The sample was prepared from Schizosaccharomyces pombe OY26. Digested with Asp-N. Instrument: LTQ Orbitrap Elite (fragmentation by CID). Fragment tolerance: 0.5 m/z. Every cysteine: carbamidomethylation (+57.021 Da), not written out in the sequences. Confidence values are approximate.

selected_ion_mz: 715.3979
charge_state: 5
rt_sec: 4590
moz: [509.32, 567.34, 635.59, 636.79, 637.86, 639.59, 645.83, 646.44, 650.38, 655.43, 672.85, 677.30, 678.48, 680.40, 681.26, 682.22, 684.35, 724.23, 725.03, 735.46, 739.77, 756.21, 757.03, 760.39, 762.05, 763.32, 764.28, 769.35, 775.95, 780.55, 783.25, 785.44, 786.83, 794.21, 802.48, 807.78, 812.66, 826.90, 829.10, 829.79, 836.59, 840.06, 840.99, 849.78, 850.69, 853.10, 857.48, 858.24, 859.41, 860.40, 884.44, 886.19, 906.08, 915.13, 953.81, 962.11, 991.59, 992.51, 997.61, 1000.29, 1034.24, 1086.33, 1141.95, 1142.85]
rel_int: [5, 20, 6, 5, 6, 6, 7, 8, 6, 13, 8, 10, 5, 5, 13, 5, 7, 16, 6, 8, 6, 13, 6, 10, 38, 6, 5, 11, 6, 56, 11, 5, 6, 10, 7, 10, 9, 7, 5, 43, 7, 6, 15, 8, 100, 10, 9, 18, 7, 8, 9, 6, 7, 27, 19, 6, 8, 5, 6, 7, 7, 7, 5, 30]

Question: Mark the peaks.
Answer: y5 (655.43), y6 (783.25), y7 (884.44), y8 (997.61), y19 3+ (769.35), b17 3+ (681.26), b18 3+ (724.23), b19 3+ (762.05), b20 3+ (794.21)

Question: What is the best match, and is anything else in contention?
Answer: DVLKPHVQTHLITSRWEELPPVITKHEELK
Confidence: very strong, 99%
Alternative assignments: n/a